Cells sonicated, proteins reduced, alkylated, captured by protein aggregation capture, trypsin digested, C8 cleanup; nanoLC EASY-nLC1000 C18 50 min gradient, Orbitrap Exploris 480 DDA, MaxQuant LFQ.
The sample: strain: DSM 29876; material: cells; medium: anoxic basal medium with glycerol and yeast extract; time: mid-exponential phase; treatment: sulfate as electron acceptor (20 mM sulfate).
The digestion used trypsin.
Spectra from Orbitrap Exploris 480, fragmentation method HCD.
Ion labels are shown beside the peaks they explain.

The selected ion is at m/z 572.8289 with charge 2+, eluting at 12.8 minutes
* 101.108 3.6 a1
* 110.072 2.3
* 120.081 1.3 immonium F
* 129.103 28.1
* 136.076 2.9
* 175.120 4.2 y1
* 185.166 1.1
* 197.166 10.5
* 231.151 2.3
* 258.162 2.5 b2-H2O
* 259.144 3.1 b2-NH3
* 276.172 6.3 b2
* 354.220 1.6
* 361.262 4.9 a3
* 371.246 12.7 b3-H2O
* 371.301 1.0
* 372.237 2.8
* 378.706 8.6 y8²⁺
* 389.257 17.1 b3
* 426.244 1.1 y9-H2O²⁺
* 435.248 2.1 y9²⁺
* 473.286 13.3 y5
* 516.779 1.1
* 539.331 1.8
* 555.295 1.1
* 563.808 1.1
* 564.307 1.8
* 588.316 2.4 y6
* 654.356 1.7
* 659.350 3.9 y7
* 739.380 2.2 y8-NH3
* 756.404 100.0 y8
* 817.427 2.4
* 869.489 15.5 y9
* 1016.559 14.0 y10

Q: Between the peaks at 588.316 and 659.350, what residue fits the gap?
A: Peak-to-peak difference 71.034; matches alanine (A), residue mass 71.037.

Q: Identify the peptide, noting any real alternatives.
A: {"KFIPADGGIAR": "almost certain, 99%"}

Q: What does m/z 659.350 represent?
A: The ion at m/z 659.350 is y7, corresponding to the last 7 residues (ADGGIAR), charge 1+.

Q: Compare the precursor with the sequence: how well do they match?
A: Calculated m/z 572.8273 implies an error of +2.8 ppm.

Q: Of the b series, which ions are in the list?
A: b2 and b3.